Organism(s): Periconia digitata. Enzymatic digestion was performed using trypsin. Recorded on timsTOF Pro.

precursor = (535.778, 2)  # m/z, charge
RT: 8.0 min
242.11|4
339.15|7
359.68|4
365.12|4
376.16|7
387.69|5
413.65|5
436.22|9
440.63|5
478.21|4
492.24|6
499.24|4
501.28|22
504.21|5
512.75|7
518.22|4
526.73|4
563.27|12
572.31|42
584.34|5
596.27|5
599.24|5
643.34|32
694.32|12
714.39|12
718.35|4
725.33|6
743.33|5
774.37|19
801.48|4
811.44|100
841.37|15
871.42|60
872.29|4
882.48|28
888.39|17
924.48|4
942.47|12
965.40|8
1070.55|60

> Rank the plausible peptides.
TSAPAAAPASAR - very high, 99%

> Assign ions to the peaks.
y9: 811.44
parent: 1070.55
y6: 572.31
y7: 643.34
y10: 882.48
y5: 501.28
y8: 714.39
b3-H2O: 242.11
b6: 499.24